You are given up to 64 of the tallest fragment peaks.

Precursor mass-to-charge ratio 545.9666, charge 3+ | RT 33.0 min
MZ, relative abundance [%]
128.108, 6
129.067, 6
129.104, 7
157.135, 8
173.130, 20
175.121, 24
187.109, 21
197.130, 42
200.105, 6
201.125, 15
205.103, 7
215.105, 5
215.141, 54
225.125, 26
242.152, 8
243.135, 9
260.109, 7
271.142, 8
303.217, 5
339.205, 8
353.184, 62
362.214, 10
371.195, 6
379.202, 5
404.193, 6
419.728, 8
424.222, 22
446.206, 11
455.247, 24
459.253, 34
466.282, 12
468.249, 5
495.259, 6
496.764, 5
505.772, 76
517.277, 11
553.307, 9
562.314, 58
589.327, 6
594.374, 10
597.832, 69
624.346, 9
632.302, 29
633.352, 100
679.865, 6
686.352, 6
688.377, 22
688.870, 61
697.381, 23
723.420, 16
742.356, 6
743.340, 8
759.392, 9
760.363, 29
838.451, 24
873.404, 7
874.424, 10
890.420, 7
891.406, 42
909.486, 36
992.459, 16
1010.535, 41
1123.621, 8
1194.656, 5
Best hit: ELQAALTADEKYKR
Estimated probability: 99%
PTMs: none | Formula: C71H118N20O24 | Cleavages seen: 12 of 13 | Precursor neutral mass: 1634.878 Da
Ions assigned:
m/z 175.12: y1
m/z 200.11: internal QA
m/z 215.14: a2
m/z 225.13: b2-H2O
m/z 242.15: internal LQ
m/z 243.14: b2
m/z 271.14: internal QAA
m/z 303.22: y2
m/z 353.18: b3-H2O
m/z 362.21: y5^2
m/z 371.20: b3
m/z 419.73: y6^2
m/z 424.22: b4-H2O
m/z 455.25: y7^2
m/z 466.28: y3
m/z 495.26: b5-H2O
m/z 496.76: y8-H2O^2
m/z 505.77: y8^2
m/z 553.31: y9-H2O^2
m/z 562.31: y9^2
m/z 594.37: y4
m/z 597.83: y10^2
m/z 624.35: y11-H2O^2
m/z 633.35: y11^2
m/z 688.38: y12-H2O^2
m/z 688.87: y12-NH3^2
m/z 697.38: y12^2
m/z 723.42: y5
m/z 838.45: y6
m/z 909.49: y7
m/z 1010.54: y8
m/z 1123.62: y9
m/z 1194.66: y10

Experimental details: Organism(s): Homo sapiens. The peptides result from digestion with trypsin. Note that fragmentation was by HCD.